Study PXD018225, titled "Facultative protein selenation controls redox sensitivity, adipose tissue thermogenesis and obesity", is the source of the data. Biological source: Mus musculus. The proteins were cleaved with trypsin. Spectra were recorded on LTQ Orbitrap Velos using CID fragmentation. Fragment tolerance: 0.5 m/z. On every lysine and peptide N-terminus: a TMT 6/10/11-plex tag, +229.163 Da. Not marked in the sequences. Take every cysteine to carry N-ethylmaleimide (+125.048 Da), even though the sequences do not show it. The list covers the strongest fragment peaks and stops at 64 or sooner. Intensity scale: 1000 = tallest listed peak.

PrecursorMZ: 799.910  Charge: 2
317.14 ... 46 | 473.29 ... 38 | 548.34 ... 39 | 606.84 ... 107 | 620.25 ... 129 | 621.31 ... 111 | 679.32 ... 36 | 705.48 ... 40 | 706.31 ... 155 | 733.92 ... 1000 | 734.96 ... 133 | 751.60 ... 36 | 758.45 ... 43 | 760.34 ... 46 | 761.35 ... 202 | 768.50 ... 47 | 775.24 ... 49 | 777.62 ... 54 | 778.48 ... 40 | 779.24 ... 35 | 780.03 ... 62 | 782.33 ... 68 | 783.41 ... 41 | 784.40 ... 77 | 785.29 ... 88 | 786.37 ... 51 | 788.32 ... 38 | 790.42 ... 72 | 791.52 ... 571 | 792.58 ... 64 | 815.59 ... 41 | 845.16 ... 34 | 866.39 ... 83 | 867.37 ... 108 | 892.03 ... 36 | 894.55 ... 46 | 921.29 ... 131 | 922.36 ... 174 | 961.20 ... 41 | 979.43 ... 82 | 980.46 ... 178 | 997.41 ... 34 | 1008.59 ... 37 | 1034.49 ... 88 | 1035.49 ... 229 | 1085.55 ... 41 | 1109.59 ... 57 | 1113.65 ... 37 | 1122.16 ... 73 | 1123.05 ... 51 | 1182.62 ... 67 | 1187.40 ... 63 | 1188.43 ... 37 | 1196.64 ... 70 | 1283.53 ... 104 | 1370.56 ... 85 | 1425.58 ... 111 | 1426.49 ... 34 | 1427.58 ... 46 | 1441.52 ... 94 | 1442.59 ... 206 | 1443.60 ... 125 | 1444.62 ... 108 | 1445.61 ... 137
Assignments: b1 = 317.14 | b3-H2O = 473.29 | b4 = 620.25 | a5 = 705.48 | b6 = 790.42 | y7 = 866.39 | b7 = 921.29 | y8 = 979.43 | b8 = 1034.49
Match: SSSELGMIFNER
P(correct): 99%
Mods: only the fixed ones | Explained intensity: 11% | Precursor neutral mass: 1597.805 Da